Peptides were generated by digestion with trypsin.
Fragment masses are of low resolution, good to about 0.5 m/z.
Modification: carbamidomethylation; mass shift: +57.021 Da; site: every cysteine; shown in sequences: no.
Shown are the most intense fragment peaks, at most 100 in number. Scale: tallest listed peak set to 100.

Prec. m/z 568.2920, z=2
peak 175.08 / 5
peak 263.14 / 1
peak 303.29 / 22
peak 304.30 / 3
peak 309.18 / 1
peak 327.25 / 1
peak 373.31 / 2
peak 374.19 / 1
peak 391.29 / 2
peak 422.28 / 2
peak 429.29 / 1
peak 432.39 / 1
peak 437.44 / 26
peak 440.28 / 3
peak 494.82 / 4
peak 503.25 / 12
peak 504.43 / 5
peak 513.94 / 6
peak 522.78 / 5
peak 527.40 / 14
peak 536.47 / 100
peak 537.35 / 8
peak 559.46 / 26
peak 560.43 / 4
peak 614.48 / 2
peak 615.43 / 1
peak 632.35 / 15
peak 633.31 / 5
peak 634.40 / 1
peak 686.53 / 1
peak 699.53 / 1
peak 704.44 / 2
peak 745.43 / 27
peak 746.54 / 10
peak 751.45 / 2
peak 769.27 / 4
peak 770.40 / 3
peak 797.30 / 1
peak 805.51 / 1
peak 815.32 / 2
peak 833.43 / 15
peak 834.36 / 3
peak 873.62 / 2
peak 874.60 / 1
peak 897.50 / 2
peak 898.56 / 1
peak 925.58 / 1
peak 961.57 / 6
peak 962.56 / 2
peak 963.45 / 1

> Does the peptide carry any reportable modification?
Yes, it carries oxidation on M1.

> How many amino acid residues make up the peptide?
Residue count: 9.

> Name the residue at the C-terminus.
R, arginine.

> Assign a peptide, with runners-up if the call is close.
M(+15.99)DKLEAEKR
Reliability: 99%
Other possibilities: -

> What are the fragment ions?
| m/z | ion |
|---|---|
| 175.08 | y1 |
| 303.29 | y2 |
| 391.29 | b3 |
| 437.44 | y7++ |
| 494.82 | y8++ |
| 503.25 | y4 |
| 559.46 | p-H2O++ |
| 632.35 | y5 |
| 745.43 | y6 |
| 746.54 | y6 M+1 |
| 815.32 | b7-H2O |
| 833.43 | b7 |
| 834.36 | b7 M+1 |
| 873.62 | y7 |
| 874.60 | y7 M+1 |
| 961.57 | b8 |
| 962.56 | b8 M+1 |

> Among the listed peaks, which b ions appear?
b3, b7 and b8.

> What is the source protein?
Coiled-coil domain-containing protein 6 (CCDC6, Q16204), residues 221 to 229.

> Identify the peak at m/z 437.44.
The peak at m/z 437.44 comes from y7++, that is, the last 7 residues (KLEAEKR), charge 2+.